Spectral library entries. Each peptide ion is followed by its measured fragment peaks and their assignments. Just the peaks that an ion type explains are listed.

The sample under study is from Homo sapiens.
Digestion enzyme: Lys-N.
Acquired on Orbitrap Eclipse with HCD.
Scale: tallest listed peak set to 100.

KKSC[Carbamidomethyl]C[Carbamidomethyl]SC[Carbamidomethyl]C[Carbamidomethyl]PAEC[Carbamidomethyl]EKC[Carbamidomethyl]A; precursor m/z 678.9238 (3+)
129.10 41 b2^2+
133.04 50 immonium C(cam)
250.08 22 y2
378.18 20 y3
408.10 12 internal-SC[Carbamidomethyl]C[Carbamidomethyl]
456.18 16 b7^2+
482.70 49 y8^2+
527.19 23 b8-H2O^2+
620.24 16 b10^2+
667.25 41 y5
715.31 27 internal-PAEC[Carbamidomethyl]EK
796.30 35 y6
867.34 18 y7
893.33 17 b14^2+
911.36 21 b7
964.38 100 y8
1071.38 29 b8
Est. probability: 0.99

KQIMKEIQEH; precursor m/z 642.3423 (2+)
156.08 100 y1
239.15 23 b2-H2O
240.13 22 b2-NH3
242.15 14 internal-QI
257.16 16 b2
267.11 19 y2-H2O
370.24 15 b3
396.15 14 y3-NH3
501.29 15 b4
569.78 30 y9-NH3^2+
633.83 21 prec-NH3^2+
655.30 22 y5
783.40 37 y6
914.44 41 y7
999.56 16 b8
1027.52 64 y8
1128.60 33 b9
Est. probability: 0.99

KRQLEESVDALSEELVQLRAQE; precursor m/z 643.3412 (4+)
148.06 17 y1
503.25 21 y4
543.28 32 b9^2+
578.80 58 b10^2+
616.34 49 y5
626.33 21 b11-H2O^2+
635.34 43 b11^2+
655.40 17 b5
727.37 23 y6-NH3
734.38 23 b13-H2O^2+
743.38 49 b13^2+
744.40 100 y6
807.90 58 b14^2+
843.47 52 y7
Est. probability: 0.99

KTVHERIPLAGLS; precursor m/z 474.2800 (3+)
432.75 18 b7^2+
481.28 13 b8^2+
537.82 16 b9^2+
573.33 12 b10^2+
601.85 100 b11^2+
658.40 9 b12^2+
864.50 13 b7
1202.71 16 b11
Est. probability: 0.99

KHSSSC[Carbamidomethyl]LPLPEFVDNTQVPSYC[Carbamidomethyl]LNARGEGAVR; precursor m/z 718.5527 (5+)
120.08 6 immonium F
136.08 5 immonium Y
175.12 4 y1
227.10 3 internal-PE
400.69 3 b7^2+
449.21 7 b8^2+
473.24 2 internal-PEFV
505.76 7 b9^2+
517.26 15 y14^3+
601.81 4 y11^2+
618.80 3 b11^2+
619.31 4 b11^2+ iso1
683.34 8 y12^2+
692.34 5 b12^2+
726.86 12 y13^2+
741.88 3 b13^2+
766.39 3 y14-H2O^2+
766.87 5 y14-NH3^2+
775.38 100 y14^2+
799.40 4 b14^2+
800.38 12 b7
824.91 12 y15^2+
856.43 6 b15^2+
888.94 4 y16^2+
889.45 5 y16^2+ iso1
930.46 3 y25^3+
996.50 3 y18^2+
1010.51 11 b9
Est. probability: 0.99